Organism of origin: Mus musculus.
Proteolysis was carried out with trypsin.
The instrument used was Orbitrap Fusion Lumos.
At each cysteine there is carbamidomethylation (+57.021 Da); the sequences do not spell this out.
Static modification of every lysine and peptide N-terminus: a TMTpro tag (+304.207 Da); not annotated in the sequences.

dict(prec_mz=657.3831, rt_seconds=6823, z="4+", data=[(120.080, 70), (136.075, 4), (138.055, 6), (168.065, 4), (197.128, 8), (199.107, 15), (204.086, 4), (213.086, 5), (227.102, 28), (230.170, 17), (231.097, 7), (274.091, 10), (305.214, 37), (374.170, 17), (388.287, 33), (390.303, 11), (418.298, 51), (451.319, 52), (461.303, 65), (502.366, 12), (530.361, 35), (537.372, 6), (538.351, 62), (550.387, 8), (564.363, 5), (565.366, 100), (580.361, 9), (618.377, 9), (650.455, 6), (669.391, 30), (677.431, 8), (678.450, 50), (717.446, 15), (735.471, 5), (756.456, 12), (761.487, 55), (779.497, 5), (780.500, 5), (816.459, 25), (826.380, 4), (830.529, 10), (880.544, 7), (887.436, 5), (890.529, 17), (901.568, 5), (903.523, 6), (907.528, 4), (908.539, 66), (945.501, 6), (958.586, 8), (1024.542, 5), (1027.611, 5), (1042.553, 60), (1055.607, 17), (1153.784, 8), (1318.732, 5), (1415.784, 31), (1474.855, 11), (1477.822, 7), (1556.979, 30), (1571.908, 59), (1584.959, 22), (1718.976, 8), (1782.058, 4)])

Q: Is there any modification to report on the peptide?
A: Modifications to report: none.

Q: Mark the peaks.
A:
m/z 451.319: y1+ +K
m/z 538.351: y2+ +S
m/z 669.391: y3+ +M
m/z 816.459: y4+ +F
m/z 945.501: y5+ +E
m/z 1042.553: y6+ +P
m/z 1474.855: y7+ +K
m/z 1571.908: y8+ +P
m/z 1718.976: y9+ +F
m/z 418.298: b1+ +L
m/z 565.366: b2+ +F
m/z 678.450: b3+ +I
m/z 779.497: b4+ +T
m/z 908.539: b5+ +E
m/z 1055.607: b6+ +F
m/z 1584.959: b8+ +PK
m/z 1024.542: y6-H2O+
m/z 761.487: b4-H2O+
m/z 890.529: b5-H2O+
m/z 390.303: a1+
m/z 537.372: a2+
m/z 650.455: a3+
m/z 880.544: a5+
m/z 1027.611: a6+
m/z 199.107: int(PE-CO)
m/z 213.086: int(TE-H2O)
m/z 227.102: int(PE)
m/z 231.097: int(TE)
m/z 374.170: int(EFP)
m/z 502.366: int(PK-CO)
m/z 530.361: int(PK)
m/z 677.431: int(FPK)
m/z 756.456: int(PKPE)
m/z 903.523: int(PKPEF)
m/z 120.080: imm(F)
m/z 305.214: whole tag

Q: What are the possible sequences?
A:
1) LFITEFPKPEFMSK, 99%